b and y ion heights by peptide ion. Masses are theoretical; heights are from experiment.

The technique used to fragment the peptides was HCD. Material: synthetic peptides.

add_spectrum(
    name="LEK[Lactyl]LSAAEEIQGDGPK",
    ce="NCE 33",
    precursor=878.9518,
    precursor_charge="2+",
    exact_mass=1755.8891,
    x=np.array([147.113,243.134,244.166,301.187,416.214,443.250,473.235,556.334,601.288,601.294,714.378,843.421,972.463,1043.500,1114.537,1201.570,1314.654,1514.770]),
    height=np.array([0.06,0.12,0.05,0.37,0.07,0.99,0.32,0.06,0.25,0.25,0.18,0.18,0.30,0.51,0.40,1.00,0.40,0.08]),
    label=["y1","b2","y2","y3","y4","b3","y5","b4","y12++","y6","y7","y8","y9","y10","y11","y12","y13","y14"]
)

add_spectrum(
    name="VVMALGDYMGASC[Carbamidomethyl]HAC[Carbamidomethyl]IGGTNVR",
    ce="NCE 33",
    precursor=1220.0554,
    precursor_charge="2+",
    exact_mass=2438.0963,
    x=np.array([175.119,199.144,274.187,330.185,388.230,401.222,489.278,514.306,546.299,603.321,666.301,686.354,716.405,730.330,795.850,849.417,876.436,877.382,934.895,947.473,963.406,980.458,1019.948,1055.467,1084.532,1120.987,1170.521,1244.562,1331.594,1402.631,1459.653,1492.638,1563.675,1590.693,1723.706,1753.757,1868.784,1925.805]),
    height=np.array([0.19,0.68,0.04,0.67,0.10,0.51,0.08,0.10,0.16,0.78,0.06,0.11,0.27,0.15,0.12,0.06,0.57,0.23,0.09,0.64,0.17,0.03,0.13,0.12,0.44,0.16,0.05,0.27,0.56,0.27,1.00,0.07,0.04,0.41,0.06,0.27,0.11,0.38]),
    label=["y1","b2","y2","b3","y3","b4","y4","b5","y5","y6","y12++","b7","y7","y14++","y15++","b8","y8","y16++","y17++","y9","y18++","b9","y19++","y20++","y10","y21++","y22++","y11","y12","y13","y14","b14","b15","y15","b16","y16","y17","y18"]
)

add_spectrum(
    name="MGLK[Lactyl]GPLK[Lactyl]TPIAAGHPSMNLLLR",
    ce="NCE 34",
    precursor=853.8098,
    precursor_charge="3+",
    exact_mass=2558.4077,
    x=np.array([175.119,189.069,288.203,302.153,472.273,502.269,514.371,540.803,559.291,604.832,628.414,640.351,745.419,795.943,896.001,943.539,969.544,1001.069,1029.580,1070.591,1080.598,1137.620,1208.657,1279.694,1392.778,1489.831,1590.878]),
    height=np.array([0.33,0.18,0.16,0.17,0.07,0.14,0.04,0.05,0.08,0.03,0.03,0.06,0.39,0.20,0.13,1.00,0.04,0.18,0.22,0.05,0.15,0.30,0.29,0.27,0.08,0.72,0.16]),
    label=["y1","b2","y2","b3","y8++","b4","y4","y9++","b5","y11++","y5","y12++","y14++","y15++","y16++","y8","b8","y18++","y19++","b9","y9","y10","y11","y12","y13","y14","y15"]
)

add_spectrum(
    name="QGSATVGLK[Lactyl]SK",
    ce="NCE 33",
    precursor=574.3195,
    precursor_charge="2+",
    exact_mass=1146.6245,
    x=np.array([147.113,186.087,234.145,273.119,344.156,352.221,434.261,547.345,604.366,703.435,804.483,875.520,962.552,1019.573]),
    height=np.array([0.07,0.16,0.22,0.06,0.02,0.03,0.34,0.10,1.00,0.49,0.39,0.15,0.20,0.14]),
    label=["y1","b2","y2","b3","b4","y6++","y3","y4","y5","y6","y7","y8","y9","y10"]
)

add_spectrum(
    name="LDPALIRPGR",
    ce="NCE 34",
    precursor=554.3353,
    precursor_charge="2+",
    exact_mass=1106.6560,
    x=np.array([175.119,229.118,326.171,329.193,356.235,391.753,397.208,440.280,485.294,497.793,598.378,711.462,782.500,879.552]),
    height=np.array([0.08,0.02,0.02,0.03,0.01,0.01,0.01,1.00,0.01,0.02,0.01,0.01,0.01,0.02]),
    label=["y1","b2","b3","y3","y6++","y7++","b4","y8++","y4","y9++","y5","y6","y7","y8"]
)

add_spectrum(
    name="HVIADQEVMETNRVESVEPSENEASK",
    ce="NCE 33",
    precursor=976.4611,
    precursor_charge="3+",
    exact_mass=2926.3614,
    x=np.array([147.113,234.145,237.135,305.182,350.219,548.267,793.384,861.395,990.437,1033.994,1068.000,1132.521,1196.550,1254.064,1289.582,1305.580,1346.124,1347.619,1395.659]),
    height=np.array([0.10,0.17,1.00,0.22,0.13,0.12,0.08,0.38,0.08,0.12,0.08,0.11,0.13,0.11,0.19,0.08,0.45,0.24,0.10]),
    label=["y1","y2","b2","y3","b3","y5","b7","y8","y9","b18++","y19++","y20++","y21++","y22++","y23++","y12","y24++","b24++","y25++"]
)